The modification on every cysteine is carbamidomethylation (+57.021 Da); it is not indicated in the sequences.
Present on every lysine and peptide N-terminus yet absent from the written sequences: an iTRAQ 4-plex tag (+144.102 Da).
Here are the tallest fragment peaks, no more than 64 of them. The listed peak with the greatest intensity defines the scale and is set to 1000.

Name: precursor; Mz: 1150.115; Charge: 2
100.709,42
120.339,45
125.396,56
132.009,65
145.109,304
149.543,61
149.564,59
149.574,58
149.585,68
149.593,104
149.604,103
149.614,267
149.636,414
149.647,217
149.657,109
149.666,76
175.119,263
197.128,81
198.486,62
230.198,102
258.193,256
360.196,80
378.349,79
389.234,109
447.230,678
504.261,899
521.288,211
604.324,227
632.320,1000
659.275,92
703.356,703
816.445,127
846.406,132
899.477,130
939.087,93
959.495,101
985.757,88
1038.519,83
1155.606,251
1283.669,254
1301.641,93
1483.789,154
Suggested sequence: IMDQAITVGAPVIGLNDSGGAR
Certainty: 0.99
Elemental formula: C95[13C]3H167N28[15N]O32S
Calculated monoisotopic mass: 2298.2124 Da
Intensity explained: 71%
Bond coverage: 13 of 21
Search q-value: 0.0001
Protein match: Propionyl-CoA carboxylase beta chain, mitochondrial (Pccb, Q99MN9)
Organism: Mus musculus
Measured neutral mass: 2298.215 Da
Residues whose order the peaks leave open: T7-V8, G9-A10, P11-V12, G14-D17, G19-A21
Peaks accounted for: 145.109: tag ion | 175.119: y1+ | 197.128: internal PV | 230.198: a1+ | 258.193: b1+ | 360.196: y4+ | 389.234: b2+ | 447.230: y5+ | 504.261: b3+ | 604.324: a4+ | 632.320: b4+ | 659.275: y7-NH3+ | 703.356: b5+ | 816.445: b6+ | 846.406: y9+ | 899.477: b7-H2O+ | 959.495: y10+ | 1155.606: y12+ | 1283.669: y14+ | 1483.789: y16+

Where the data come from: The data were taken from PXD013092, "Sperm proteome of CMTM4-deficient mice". This sample is of Mus musculus origin. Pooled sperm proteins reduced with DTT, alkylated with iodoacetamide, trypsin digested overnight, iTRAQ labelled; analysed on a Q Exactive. Sample conditions: material: sperm; itraq mix: Cmtm4 knockout and wild type. Proteolysis was carried out with trypsin. Instrument: Q Exactive.